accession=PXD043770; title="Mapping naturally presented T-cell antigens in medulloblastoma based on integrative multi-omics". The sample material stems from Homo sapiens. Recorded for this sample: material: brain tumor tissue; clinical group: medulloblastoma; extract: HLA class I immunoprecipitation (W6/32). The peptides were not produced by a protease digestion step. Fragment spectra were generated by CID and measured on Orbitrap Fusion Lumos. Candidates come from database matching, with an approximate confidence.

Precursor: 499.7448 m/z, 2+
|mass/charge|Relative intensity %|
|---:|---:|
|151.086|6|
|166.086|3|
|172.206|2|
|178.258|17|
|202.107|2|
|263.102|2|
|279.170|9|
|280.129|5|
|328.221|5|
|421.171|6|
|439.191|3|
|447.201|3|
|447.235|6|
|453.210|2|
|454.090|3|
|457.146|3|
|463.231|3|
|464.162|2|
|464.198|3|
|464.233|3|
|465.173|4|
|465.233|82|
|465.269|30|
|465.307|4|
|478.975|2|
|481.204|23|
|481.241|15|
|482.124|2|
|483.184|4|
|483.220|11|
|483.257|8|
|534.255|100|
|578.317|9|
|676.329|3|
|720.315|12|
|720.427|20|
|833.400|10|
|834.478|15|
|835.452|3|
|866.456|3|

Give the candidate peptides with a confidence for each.
AYDAIGELF (confidence 99%)

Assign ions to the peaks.
m/z 166.086: y1 +F
m/z 279.170: y2 +L
m/z 465.233: y4 +GE
m/z 578.317: y5 +I
m/z 421.171: b4
m/z 534.255: b5 +I
m/z 720.315: b7 +GE
m/z 833.400: b8 +L

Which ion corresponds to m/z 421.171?
What appears at m/z 421.171 is b4, namely the first 4 residues (AYDA), charge 1+.

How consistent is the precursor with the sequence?
The calculated value is m/z 499.7451, and the resulting error is -0.6 ppm.